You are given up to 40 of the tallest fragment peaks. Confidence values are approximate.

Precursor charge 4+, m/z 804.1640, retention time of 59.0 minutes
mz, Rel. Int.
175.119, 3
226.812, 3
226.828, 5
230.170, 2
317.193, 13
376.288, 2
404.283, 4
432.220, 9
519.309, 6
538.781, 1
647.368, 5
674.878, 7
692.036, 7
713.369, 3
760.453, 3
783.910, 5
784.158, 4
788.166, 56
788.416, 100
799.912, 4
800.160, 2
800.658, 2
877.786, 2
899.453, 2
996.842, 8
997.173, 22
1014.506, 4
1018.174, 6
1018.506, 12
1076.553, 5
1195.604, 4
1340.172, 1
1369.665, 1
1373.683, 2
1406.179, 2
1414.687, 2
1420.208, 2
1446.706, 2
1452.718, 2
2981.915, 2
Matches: {"[+304.2071]-VDQLSNDVNAM[+15.9949]RSDVQAAK[+304.2071]DDAAR": "strong, 90%"}
PTMs: a TMTpro tag on the N-terminus, oxidation on M11 and a TMTpro tag on K19
Elemental formula: C119[13C]14H223N37[15N]4O48S
Precursor mass error: -2.2 ppm
Matched intensity: 68%
Residues whose order the peaks leave open: S5-D7, V8-D14, V15-D20
Labelled peaks: 175.119 (y1), 317.193 (y3), 376.288 (a1), 404.283 (b1), 432.220 (y4), 519.309 (b2), 647.368 (b3), 674.878 (y10++), 713.369 (y17+++), 760.453 (b4), 788.166 (precursor-CH4SO++++), 788.416 (precursor-CH4SO++++ isotope), 799.912 (precursor-NH3++++), 800.160 (precursor-NH3++++ isotope), 1076.553 (b7)

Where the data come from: The peptides come from proteins digested with trypsin. Analysis was carried out on Orbitrap Fusion Lumos.